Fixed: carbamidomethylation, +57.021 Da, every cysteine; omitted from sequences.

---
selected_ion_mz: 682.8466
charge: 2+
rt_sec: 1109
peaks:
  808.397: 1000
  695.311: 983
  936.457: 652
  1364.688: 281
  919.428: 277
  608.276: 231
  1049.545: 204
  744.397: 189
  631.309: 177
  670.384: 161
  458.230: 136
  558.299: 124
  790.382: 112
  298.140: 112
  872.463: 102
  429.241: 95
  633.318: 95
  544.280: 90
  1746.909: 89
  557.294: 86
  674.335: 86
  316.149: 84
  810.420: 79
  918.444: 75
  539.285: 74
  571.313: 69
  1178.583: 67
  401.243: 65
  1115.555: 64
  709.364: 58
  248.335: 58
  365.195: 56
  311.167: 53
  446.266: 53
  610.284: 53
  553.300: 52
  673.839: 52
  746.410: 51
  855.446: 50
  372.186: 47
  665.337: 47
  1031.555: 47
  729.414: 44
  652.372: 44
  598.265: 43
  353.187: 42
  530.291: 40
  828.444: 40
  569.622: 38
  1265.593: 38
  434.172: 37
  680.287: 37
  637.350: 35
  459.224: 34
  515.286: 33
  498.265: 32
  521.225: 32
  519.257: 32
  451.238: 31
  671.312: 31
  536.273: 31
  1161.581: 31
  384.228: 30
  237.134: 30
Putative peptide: VSELQLSAM(ox)DQK
Match confidence: 0.99
Calculated mass: 1363.6653 Da | Matched intensity: 76% | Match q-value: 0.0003 | From protein: Mitotic spindle assembly checkpoint protein MAD1 (Mad1l1, Q9WTX8) | Residues the ladder does not order: M9-K12
Identified fragments: 608.276 = y5, 695.311 = y6, 808.397 = y7, 936.457 = y8, 1049.545 = y9, 1178.583 = y10, 1265.593 = y11, 633.318 = y11(2+), 316.149 = b3, 429.241 = b4, 557.294 = b5, 670.384 = b6, 828.444 = b8, 372.186 = y3-H2O, 544.280 = y5-CH4SO, 631.309 = y6-CH4SO, 744.397 = y7-CH4SO, 790.382 = y7-H2O, 918.444 = y8-H2O, 919.428 = y8-NH3, 298.140 = b3-H2O, 539.285 = b5-H2O, 652.372 = b6-H2O, 401.243 = a4, 673.839 = prec-H2O(2+), 674.335 = prec-NH3(2+), 1364.688 = prec, 458.230 = int. SELQ

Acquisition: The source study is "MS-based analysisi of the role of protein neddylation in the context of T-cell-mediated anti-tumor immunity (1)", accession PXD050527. The sample was obtained from Mus musculus. Proteins were cut into peptides with trypsin. Measurements were performed with timsTOF Pro as the instrument.